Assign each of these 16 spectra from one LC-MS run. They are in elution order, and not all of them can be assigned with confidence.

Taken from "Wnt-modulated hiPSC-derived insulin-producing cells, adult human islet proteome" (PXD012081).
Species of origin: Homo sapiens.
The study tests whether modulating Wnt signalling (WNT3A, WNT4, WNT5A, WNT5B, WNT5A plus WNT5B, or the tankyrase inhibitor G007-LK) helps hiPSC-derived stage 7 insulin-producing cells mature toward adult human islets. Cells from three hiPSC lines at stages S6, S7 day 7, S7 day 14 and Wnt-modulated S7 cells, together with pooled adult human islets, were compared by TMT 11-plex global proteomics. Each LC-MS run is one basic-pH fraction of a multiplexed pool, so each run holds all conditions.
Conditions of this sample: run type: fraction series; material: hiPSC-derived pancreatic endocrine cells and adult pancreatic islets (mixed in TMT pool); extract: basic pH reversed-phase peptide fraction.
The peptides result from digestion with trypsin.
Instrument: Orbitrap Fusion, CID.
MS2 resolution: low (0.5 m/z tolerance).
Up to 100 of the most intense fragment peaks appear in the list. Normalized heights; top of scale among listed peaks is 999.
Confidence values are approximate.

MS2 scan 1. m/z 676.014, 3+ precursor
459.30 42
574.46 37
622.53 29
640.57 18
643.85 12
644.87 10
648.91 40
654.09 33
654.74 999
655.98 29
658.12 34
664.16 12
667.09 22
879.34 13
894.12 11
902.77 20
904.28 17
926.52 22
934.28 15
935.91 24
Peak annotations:
mz,ion
459.30,y6++
574.46,y8++ +TE
926.52,b13++
Proposed sequence: [TMT6plex]-SM[Oxidation]SQAETEGAK[TMT6plex]QER
Conf.: 60%
Precursor neutral mass: 2025.020 Da

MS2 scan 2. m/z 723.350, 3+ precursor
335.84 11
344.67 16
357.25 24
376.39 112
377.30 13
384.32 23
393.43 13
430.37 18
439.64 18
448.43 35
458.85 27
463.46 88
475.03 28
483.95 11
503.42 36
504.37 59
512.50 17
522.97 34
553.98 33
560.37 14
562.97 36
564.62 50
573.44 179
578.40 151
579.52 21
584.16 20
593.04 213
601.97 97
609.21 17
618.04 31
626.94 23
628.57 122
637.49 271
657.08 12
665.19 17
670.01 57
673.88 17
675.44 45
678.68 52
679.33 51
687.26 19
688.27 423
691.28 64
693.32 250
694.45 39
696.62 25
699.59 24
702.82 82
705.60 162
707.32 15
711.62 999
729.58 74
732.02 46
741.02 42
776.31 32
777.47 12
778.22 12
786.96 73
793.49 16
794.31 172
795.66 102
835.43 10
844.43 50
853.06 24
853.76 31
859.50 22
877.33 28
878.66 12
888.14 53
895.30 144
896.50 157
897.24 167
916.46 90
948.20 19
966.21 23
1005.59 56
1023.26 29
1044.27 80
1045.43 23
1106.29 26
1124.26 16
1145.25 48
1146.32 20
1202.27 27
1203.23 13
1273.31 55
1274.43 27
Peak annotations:
mz,ion
376.39,y1 +K[TMT6plex]
463.46,y2 +S
578.40,y3 +D
693.32,y4 +D
794.31,y5 +T
895.30,y6 +T
562.97,y9++ +TGA
626.94,y10++ +Q
741.02,y12++ +PM
504.37,b2 +[TMT6plex]-NC[Carbamidomethyl]
916.46,b6
1044.27,b7 +Q
601.97,b9++ +TG
637.49,b10++ +A
795.66,b13++ +TTD
897.24,b15++ +DS
675.44,y4-H2O
593.04,b9-H2O++
628.57,b10-H2O++
573.44,b8++ or a3
688.27,b4 or b11++
377.30,y1 iso1
579.52,y3 iso1
694.45,y4 iso1
1045.43,b7 iso1
Proposed sequence: [TMT6plex]-NC[Carbamidomethyl]PSPMQTGATTDDSK[TMT6plex]
Conf.: 99%
Protein's organism: Homo sapiens; Precursor neutral mass: 2167.028 Da

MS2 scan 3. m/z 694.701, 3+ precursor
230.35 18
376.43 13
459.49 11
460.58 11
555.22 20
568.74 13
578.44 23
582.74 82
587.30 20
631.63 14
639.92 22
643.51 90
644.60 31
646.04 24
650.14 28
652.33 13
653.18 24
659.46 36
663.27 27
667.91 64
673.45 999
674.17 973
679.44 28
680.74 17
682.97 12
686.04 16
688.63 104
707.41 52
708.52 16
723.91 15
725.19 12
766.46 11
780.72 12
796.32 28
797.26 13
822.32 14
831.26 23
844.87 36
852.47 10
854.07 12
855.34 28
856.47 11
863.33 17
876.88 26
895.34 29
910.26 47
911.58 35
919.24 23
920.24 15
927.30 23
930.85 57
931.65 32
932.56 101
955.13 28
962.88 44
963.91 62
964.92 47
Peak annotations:
mz,ion
707.41,y4
643.51,y9++
910.26,b6
582.74,b8++ +PR
708.52,y4 iso1
Proposed sequence: [TMT6plex]-TC[Carbamidomethyl]YAANPRPDALM[Oxidation]K[TMT6plex]
Conf.: 90%
Precursor neutral mass: 2081.081 Da

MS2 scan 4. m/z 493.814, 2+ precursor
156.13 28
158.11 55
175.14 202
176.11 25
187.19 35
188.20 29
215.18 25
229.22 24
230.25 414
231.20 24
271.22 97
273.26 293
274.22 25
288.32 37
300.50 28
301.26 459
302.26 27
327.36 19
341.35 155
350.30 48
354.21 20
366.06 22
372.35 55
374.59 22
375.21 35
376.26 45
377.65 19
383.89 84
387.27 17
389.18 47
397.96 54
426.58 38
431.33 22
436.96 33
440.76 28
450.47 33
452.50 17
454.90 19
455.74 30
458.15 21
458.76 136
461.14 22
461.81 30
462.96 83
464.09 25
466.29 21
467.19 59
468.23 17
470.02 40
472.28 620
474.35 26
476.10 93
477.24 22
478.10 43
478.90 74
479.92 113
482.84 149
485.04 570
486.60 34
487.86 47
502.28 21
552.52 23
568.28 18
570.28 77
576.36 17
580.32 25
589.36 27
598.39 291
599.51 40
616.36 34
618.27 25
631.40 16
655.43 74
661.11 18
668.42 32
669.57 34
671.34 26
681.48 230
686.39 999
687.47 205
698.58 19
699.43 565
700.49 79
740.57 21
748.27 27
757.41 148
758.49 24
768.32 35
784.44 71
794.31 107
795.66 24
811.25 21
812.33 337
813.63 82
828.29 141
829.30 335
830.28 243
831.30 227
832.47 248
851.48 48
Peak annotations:
mz,ion
175.14,y1 +R
288.32,y2 +L
389.18,y3 +T
502.28,y4 +L
589.36,y5 +S
686.39,y6 +P
301.26,b1 +[TMT6plex]-A
598.39,b4 +PSL
699.43,b5 +T
158.11,y1-NH3
271.22,y2-NH3
668.42,y6-H2O
467.19,b3-H2O
580.32,b4-H2O
681.48,b5-H2O
273.26,a1
485.04,precursor-H2O++
468.23,b3-H2O iso1
599.51,b4 iso1
687.47,y6 iso1
700.49,b5 iso1
Proposed sequence: [TMT6plex]-APSLTLR
Conf.: 99%
Protein's organism: Homo sapiens; Precursor neutral mass: 985.613 Da

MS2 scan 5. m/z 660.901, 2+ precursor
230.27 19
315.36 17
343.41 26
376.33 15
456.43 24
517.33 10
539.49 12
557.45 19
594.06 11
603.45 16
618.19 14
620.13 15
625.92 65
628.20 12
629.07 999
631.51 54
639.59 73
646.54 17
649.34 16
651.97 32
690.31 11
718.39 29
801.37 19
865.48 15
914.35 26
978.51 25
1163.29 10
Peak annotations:
mz,ion
376.33,y1 +K[TMT6plex]
631.51,y4 +PSA
718.39,y5 +S
978.51,y7 +LM[Oxidation]
343.41,b1 +[TMT6plex]-I
456.43,b2 +L
651.97,precursor-H2O++
Proposed sequence: [TMT6plex]-ILM[Oxidation]SPSAK[TMT6plex]
Conf.: 90%
Protein's organism: Homo sapiens; Precursor neutral mass: 1319.787 Da

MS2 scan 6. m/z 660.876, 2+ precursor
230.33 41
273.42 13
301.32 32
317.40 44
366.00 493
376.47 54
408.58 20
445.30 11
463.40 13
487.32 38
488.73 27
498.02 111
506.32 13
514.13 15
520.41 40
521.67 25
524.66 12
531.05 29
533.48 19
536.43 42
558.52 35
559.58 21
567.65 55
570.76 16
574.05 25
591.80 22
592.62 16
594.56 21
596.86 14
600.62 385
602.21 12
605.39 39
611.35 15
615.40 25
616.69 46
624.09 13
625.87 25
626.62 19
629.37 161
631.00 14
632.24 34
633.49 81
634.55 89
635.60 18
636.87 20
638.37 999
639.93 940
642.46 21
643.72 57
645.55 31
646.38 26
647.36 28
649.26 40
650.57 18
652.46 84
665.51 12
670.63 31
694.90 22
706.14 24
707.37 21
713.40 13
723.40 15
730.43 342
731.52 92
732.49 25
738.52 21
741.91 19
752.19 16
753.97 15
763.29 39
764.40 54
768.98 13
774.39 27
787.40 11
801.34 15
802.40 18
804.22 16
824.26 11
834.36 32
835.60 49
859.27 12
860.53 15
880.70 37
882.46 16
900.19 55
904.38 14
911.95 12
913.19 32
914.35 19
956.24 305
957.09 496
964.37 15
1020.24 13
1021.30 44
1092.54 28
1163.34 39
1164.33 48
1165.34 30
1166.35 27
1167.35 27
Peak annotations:
mz,ion
376.47,y1 +K[TMT6plex]
520.41,y3 +GS
763.29,y5 +GW
834.36,y6 +A
301.32,b1 +[TMT6plex]-A
487.32,b2 +W
558.52,b3 +A
615.40,b4 +G
Proposed sequence: [TMT6plex]-AWAGWGSK[TMT6plex]
Conf.: 90%
Protein's organism: Homo sapiens; Precursor neutral mass: 1319.737 Da

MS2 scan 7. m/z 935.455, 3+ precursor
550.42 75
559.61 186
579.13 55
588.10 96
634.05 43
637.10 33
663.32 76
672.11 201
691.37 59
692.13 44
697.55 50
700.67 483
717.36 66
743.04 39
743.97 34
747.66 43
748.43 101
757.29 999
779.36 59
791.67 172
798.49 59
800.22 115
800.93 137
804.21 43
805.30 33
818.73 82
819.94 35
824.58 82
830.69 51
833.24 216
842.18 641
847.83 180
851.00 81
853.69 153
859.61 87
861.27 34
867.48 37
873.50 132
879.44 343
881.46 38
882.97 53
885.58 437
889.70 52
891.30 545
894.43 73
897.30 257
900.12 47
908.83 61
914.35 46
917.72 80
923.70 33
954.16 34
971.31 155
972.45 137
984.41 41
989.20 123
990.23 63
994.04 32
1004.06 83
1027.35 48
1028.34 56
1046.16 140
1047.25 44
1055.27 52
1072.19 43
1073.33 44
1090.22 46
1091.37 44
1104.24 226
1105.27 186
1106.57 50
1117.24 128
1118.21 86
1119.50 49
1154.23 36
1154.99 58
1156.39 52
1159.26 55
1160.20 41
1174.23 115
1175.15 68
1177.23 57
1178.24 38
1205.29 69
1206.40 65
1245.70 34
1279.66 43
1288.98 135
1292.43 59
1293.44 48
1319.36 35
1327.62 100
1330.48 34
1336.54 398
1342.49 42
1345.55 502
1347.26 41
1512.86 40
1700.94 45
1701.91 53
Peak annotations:
mz,ion
1104.24,y11
1205.29,y12 +T
1292.43,y13 +S
804.21,b7
861.27,b8 +G
1046.16,b10 +GQ
1117.24,b11 +A
1174.23,b12 +G
1342.49,b14 +PA
672.11,b14++
700.67,b15++ +G
757.29,b16++ +L
800.22,b17++ +S
851.00,b18++ +T
1288.98,b27++
1345.55,b28++ +L
989.20,y10-H2O
1156.39,b12-H2O
833.24,a8
588.10,a5 or b12++
1336.54,b28-H2O++ or b28-NH3++
1047.25,b10 iso1
1105.27,y11 iso1
1118.21,b11 iso1
1175.15,b12 iso1
1206.40,y12 iso1
1293.44,y13 iso1
Proposed sequence: [TMT6plex]-GGNTGTSGGQAGPAGLSTPSTSTSNNSLP
Conf.: 90%
Protein's organism: Homo sapiens; Precursor neutral mass: 2803.343 Da

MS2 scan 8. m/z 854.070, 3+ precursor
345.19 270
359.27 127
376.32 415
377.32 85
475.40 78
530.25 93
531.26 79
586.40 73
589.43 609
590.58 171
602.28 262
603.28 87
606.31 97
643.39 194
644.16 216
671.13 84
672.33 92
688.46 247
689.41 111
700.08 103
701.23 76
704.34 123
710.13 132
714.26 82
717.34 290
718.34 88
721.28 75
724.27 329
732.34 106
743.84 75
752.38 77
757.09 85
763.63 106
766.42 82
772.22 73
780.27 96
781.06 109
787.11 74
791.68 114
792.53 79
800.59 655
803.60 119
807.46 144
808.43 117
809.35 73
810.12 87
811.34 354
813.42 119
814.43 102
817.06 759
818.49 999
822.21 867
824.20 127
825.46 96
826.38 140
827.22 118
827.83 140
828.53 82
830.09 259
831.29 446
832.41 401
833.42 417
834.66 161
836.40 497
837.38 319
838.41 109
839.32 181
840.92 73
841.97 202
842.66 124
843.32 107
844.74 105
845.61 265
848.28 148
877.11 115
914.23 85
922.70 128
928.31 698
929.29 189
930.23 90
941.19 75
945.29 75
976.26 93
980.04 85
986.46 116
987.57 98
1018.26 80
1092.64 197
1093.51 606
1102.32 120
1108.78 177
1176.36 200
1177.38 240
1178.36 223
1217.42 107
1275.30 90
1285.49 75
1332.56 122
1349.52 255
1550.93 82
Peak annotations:
mz,ion
376.32,y1 +K[TMT6plex]
475.40,y2 +V
589.43,y3 +N
688.46,y4 +V
817.06,y12++
922.70,y14++ +PN
980.04,y15++ +D
1108.78,y17++ +PC[Carbamidomethyl]
345.19,b1 +[TMT6plex]-D
602.28,b3 +PC[Carbamidomethyl]
717.34,b4 +D
928.31,b6 +PN
714.26,b10++
800.59,b12++ +DG
986.46,b15++ +IC[Carbamidomethyl]V
359.27,y1-NH3 or b4++
377.32,y1 iso1
590.58,y3 iso1
603.28,b3 iso1
689.41,y4 iso1
718.34,b4 iso1
929.29,b6 iso1
Proposed sequence: [TMT6plex]-DPC[Carbamidomethyl]DPNPC[Carbamidomethyl]QNDGIC[Carbamidomethyl]VNVK[TMT6plex]
Conf.: 99%
Protein's organism: Homo sapiens; Precursor neutral mass: 2559.188 Da

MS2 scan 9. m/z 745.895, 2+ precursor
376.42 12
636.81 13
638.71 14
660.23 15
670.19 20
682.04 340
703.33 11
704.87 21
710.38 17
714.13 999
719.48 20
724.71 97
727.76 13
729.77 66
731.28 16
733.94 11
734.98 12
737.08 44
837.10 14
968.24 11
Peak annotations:
mz,ion
724.71,b4
737.08,precursor-H2O++
Proposed sequence: [TMT6plex]-M[Oxidation]FAEIMM[Oxidation]K[TMT6plex]
Conf.: 65%
Runners-up: [TMT6plex]-M[Oxidation]FAEIM[Oxidation]MK[TMT6plex] [15%]; [TMT6plex]-MFAEIM[Oxidation]M[Oxidation]K[TMT6plex] [5%]
Protein's organism: Homo sapiens; Precursor neutral mass: 1489.775 Da

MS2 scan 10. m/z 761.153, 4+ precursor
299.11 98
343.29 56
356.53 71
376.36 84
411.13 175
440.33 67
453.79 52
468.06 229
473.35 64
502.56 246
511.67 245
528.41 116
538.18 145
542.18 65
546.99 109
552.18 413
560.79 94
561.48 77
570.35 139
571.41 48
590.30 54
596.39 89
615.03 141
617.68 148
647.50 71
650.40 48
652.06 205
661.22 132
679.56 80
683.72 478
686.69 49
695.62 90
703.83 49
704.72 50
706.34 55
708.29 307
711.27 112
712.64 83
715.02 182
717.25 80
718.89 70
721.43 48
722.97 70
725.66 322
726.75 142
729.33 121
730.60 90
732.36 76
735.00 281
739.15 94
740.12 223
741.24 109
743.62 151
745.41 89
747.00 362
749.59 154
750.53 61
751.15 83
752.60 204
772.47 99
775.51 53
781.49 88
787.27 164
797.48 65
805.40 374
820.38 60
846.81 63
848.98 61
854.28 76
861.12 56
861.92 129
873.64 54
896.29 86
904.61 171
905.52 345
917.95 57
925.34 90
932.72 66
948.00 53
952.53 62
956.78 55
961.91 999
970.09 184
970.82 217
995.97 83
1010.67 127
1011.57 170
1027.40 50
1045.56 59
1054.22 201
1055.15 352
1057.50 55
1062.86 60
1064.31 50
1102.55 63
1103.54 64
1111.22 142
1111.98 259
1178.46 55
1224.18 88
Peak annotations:
mz,ion
343.29,y3 +PAR
440.33,y4 +P
596.39,y5 +R
711.27,y6 +D
861.92,y15++
961.91,y17++ +LS
1111.98,y20++ +NSV
787.27,y21+++ +H
570.35,b4
683.72,b5 +L
820.38,b6 +H
468.06,b7++ +N
560.79,b9++ +SV
617.68,b10++ +L
661.22,b11++ +S
995.97,b17++
571.41,b4 iso1
Proposed sequence: [TMT6plex]-GPSVLHNSVLSLSNQVEQPDDRPPAR
Conf.: 99%
Protein's organism: Homo sapiens; Precursor neutral mass: 3040.583 Da

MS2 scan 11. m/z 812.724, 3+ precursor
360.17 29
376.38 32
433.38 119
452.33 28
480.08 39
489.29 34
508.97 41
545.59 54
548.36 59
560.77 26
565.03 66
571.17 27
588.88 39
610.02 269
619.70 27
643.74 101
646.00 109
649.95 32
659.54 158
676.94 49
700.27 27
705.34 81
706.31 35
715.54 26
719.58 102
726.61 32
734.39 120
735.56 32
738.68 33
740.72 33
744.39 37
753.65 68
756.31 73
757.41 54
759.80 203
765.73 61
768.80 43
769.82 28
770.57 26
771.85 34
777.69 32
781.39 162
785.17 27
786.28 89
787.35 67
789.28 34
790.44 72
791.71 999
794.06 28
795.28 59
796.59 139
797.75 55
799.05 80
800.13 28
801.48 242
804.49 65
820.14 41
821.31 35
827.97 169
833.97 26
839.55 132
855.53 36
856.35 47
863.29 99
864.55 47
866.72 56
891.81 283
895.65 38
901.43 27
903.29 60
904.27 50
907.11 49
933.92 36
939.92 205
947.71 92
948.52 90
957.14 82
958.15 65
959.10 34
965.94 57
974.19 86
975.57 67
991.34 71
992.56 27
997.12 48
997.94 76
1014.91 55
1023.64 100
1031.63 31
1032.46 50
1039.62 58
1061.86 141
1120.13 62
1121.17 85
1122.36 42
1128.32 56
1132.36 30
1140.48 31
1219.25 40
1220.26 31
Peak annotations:
mz,ion
360.17,y3 +GQR
489.29,y4 +E
705.34,y6 +SE
706.31,y6 iso1
Proposed sequence: [TMT6plex]-EHFIFWQVYHDSEEGQR
Conf.: 99%
Protein's organism: Homo sapiens; Precursor neutral mass: 2435.150 Da

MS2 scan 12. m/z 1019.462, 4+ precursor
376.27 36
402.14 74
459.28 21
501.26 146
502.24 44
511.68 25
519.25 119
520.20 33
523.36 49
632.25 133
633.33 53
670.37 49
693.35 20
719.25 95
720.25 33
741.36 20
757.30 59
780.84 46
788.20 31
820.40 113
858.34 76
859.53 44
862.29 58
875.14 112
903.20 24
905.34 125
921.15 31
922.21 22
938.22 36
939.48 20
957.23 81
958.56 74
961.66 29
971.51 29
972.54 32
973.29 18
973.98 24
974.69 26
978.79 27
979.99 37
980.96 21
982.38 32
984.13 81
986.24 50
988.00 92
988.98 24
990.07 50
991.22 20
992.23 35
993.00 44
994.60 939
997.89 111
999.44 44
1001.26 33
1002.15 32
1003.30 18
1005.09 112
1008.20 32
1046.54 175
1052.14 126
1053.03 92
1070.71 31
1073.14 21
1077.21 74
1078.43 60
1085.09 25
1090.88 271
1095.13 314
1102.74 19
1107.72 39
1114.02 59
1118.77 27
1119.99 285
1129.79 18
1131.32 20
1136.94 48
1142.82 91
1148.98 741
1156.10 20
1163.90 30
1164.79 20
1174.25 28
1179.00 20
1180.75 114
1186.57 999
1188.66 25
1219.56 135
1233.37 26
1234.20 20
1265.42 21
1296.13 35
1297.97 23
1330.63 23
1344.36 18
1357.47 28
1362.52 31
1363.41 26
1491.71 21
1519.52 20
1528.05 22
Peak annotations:
mz,ion
376.27,y1 +K[TMT6plex]
523.36,y2 +M[Oxidation]
670.37,y3 +F
757.30,y4 +S
858.34,y5 +T
875.14,y13++
905.34,y21+++
994.60,y24+++ +PAV
1052.14,y26+++ +SS
1090.88,y27+++ +D
1148.98,y29+++ +SS
1186.57,y30+++ +I
1219.56,y31+++ +V
519.25,b4
632.25,b5 +I
719.25,b6 +S
1095.13,b10
1362.52,b13 +PAV
1491.71,b14 +E
1163.90,b21++
501.26,b4-H2O
502.24,b4-H2O iso1
520.20,b4 iso1
633.33,b5 iso1
720.25,b6 iso1
859.53,y5 iso1
1363.41,b13 iso1
Proposed sequence: [Acetyl]-M[Oxidation]ETVISSDSSPAVENEHPQETPESNNSVYTSFM[Oxidation]K[TMT6plex]
Conf.: 99%
Protein's organism: Homo sapiens; Precursor neutral mass: 4073.819 Da

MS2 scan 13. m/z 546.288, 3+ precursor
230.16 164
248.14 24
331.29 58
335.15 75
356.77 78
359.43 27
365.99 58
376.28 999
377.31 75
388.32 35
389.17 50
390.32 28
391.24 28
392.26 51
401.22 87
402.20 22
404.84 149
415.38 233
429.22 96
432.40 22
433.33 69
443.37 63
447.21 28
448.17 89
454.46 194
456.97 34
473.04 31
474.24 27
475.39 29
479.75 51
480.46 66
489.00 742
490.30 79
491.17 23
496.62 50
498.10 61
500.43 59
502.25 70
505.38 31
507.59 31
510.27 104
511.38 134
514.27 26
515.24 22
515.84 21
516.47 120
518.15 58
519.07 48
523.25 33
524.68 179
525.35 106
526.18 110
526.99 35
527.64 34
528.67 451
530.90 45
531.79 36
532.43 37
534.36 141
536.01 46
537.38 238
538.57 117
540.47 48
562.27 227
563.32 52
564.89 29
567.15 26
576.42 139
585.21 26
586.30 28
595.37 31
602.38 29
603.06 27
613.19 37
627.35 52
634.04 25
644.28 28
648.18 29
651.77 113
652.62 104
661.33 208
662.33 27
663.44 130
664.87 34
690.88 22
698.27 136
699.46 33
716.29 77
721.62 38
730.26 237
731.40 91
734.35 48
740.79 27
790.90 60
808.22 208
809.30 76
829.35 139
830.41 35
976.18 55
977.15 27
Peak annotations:
mz,ion
335.15,y2 +C[Carbamidomethyl]R
448.17,y3 +L
562.27,y4 +N
661.33,y5 +V
808.22,y6 +M[Oxidation]
404.84,y6++
454.46,y7++ +V
730.26,b4
829.35,b5 +V
415.38,b5++
489.00,b6++ +M[Oxidation]
651.77,b9++ +VNL
526.18,b3-H2O
526.99,b3-H2O iso1
563.32,y4 iso1
662.33,y5 iso1
731.40,b4 iso1
809.30,y6 iso1
830.41,b5 iso1
Proposed sequence: [TMT6plex]-NVTWVM[Oxidation]VNLC[Carbamidomethyl]R
Conf.: 99%
Protein's organism: Homo sapiens; Precursor neutral mass: 1635.842 Da

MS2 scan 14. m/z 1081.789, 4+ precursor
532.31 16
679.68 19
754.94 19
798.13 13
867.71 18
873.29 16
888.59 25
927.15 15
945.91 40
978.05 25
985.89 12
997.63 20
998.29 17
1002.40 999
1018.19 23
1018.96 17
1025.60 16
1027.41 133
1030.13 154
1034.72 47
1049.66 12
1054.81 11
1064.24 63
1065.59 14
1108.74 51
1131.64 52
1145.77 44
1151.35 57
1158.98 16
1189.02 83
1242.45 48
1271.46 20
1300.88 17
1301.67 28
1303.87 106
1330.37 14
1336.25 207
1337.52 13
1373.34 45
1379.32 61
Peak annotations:
mz,ion
1131.64,y18++
1301.67,y21++ +PLE
945.91,y23+++ +PH
1027.41,y25+++ +PF
1108.74,y27+++ +DE
1151.35,y28+++ +Q
1242.45,y30+++ +C[Carbamidomethyl]I
1303.87,y32+++ +PS
1336.25,y33+++ +P
1379.32,y34+++ +E
1189.02,y29+++ or y6
Proposed sequence: [Acetyl]-M[Oxidation]EPPSC[Carbamidomethyl]IQDEPFPHPLEPEPGVSAQPGPGK[TMT6plex]PSDK[TMT6plex]R
Conf.: 90%
Protein's organism: Homo sapiens; Precursor neutral mass: 4323.127 Da

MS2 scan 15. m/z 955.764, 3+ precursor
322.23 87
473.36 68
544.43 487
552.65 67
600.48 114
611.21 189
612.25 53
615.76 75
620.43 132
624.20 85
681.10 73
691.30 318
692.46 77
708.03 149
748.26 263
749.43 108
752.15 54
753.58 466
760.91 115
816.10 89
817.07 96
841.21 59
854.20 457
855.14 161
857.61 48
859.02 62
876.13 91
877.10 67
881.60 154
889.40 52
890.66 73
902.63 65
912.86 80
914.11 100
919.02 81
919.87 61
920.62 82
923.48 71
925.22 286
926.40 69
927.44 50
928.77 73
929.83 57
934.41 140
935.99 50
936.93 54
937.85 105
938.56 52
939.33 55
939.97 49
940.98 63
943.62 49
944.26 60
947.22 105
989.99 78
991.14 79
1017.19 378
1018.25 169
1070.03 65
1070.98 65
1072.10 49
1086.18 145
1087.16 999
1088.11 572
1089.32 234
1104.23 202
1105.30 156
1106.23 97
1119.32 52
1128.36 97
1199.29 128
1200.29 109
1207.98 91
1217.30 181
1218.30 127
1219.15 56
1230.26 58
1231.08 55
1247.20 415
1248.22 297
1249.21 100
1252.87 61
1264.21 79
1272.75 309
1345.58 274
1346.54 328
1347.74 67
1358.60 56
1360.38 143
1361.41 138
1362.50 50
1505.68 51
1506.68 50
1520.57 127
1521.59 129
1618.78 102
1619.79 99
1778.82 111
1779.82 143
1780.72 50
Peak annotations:
mz,ion
322.23,y2 +FR
611.21,y4 +C[Carbamidomethyl]E
748.26,y5 +H
876.13,y6 +Q
1087.16,y8 +PN
1247.20,y9 +C[Carbamidomethyl]
624.20,y9++
1360.38,y10 +L
1520.57,y11 +C[Carbamidomethyl]
760.91,y11++
881.60,y13++ +LQ
925.22,y14++ +S
691.30,b4
854.20,b5 +Y
1017.19,b6 +Y
1104.23,b7 +S
1217.30,b8 +L
1345.58,b9 +Q
1505.68,b10 +C[Carbamidomethyl]
753.58,b10++
1618.78,b11 +L
1778.82,b12 +C[Carbamidomethyl]
1128.36,b16++
1207.98,b17++ +C[Carbamidomethyl]
1272.75,b18++ +E
1346.54,b19++ +F
1230.26,y9-NH3
1086.18,b7-H2O
544.43,y8++ or y12-H2O+++
612.25,y4 iso1
692.46,b4 iso1
749.43,y5 iso1
855.14,b5 iso1
1018.25,b6 iso1
1088.11,y8 iso1
1105.30,b7 iso1
1218.30,b8 iso1
1231.08,y9-NH3 iso1
1248.22,y9 iso1
1361.41,y10 iso1
1506.68,b10 iso1
1521.59,y11 iso1
1619.79,b11 iso1
1779.82,b12 iso1
Proposed sequence: [TMT6plex]-DQFAYYSLQC[Carbamidomethyl]LC[Carbamidomethyl]PNQHC[Carbamidomethyl]EFR
Conf.: 99%
Protein's organism: Homo sapiens; Precursor neutral mass: 2864.270 Da

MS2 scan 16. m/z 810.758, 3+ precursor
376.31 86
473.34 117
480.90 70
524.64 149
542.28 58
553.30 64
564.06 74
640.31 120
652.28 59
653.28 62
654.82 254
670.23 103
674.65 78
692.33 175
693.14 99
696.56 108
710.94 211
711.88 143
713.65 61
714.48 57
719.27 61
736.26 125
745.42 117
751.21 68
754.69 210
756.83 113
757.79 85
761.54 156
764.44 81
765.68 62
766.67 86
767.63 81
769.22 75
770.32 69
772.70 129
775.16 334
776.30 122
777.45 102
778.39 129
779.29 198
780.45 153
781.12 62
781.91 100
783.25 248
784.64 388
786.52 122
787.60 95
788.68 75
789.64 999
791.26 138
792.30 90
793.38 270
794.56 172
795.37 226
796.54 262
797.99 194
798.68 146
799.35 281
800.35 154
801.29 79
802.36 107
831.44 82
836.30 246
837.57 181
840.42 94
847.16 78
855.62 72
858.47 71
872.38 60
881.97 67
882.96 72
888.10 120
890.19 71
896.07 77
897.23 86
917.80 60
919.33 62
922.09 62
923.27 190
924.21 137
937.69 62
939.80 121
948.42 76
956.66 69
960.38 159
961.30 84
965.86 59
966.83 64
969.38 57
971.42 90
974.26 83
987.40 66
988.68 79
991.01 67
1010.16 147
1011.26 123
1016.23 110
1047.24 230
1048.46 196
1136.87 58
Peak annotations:
mz,ion
640.31,y5
836.30,y7 +PV
923.27,y8 +S
1010.16,y9 +S
692.33,y12++ +PYL
960.38,b7
710.94,b11++
797.99,b13++ +SS
924.21,y8 iso1
961.30,b7 iso1
Proposed sequence: [TMT6plex]-M[Oxidation]LAQSALSPYLSSPVSSYQR
Conf.: 90%
Protein's organism: Homo sapiens; Precursor neutral mass: 2429.252 Da